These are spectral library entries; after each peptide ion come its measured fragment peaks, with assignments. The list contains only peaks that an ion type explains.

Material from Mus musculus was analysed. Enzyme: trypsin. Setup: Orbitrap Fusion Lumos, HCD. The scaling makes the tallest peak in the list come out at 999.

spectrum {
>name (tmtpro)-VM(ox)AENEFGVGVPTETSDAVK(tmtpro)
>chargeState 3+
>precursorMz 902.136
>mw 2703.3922
Product m/z  Int.         Annotation
102.055      62           imm. E
120.081      365          imm. F
171.113      84           int AV
181.097      135          int PT-H2O
199.108      106          int PT
205.097      55           int FG
214.119      51           int GVG
226.082      71           int EN-H2O
244.093      136          int EN
305.214      123          cleaved tag
310.140      162          int PTE-H2O
328.151      109          int PTE
376.289      99           a1
404.283      311          b1
429.199      68           int PTET
451.321      999          y1
487.320      78           b2-CH4SO
550.389      373          y2
551.319      273          b2
621.426      357          y3
622.357      245          b3
626.345      60           y9^2
631.259      80           int PTETSD
687.399      97           b4-CH4SO
736.453      187          y4
751.399      479          b4
801.445      59           b5-CH4SO
823.486      221          y5
865.441      185          b5
924.533      178          y6
930.486      152          b6-CH4SO
976.472      93           b6-H2O
994.484      495          b6
1053.575     93           y7
1077.555     73           y18^2
1134.574     99           b8-CH4SO
1141.551     103          b7
1154.625     58           y8
1198.578     236          b8
1233.651     102          b9-CH4SO
1251.677     522          y9
1290.667     88           b10-CH4SO
1297.646     74           b9
1354.669     106          b10
1453.729     51           b11
}
Confidence in the match: confident

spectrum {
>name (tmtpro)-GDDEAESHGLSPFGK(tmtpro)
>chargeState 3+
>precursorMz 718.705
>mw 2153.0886
Product m/z  Int.         Annotation
102.055      47           imm. E
110.071      766          imm. H
120.081      53           imm. F
195.088      134          int HG
197.104      102          int SH-CO
225.099      92           int SH
282.120      114          int SHG
305.215      146          cleaved tag
376.736      64           y4^2
395.204      67           int SHGL
451.321      198          y1
477.264      122          b2
508.342      531          y2
564.252      179          b8-H2O^2
573.256      260          b8^2
573.833      43           y8^2
592.291      260          b3
592.762      107          b9-H2O^2
601.767      858          b9^2
655.411      267          y3
658.309      161          b10^2
692.820      185          b11-H2O^2
693.322      198          b11-H2O^2 iso1
701.825      113          b11^2
721.334      339          b4
752.464      999          y4
764.381      48           a5
792.371      293          b5
839.496      539          y5
893.416      73           a6
921.414      493          b6
952.581      74           y6
980.453      102          a7
990.436      275          b7-H2O
1008.447     572          b7
1009.601     221          y7
1202.518     53           b9
}
Confidence in the match: confident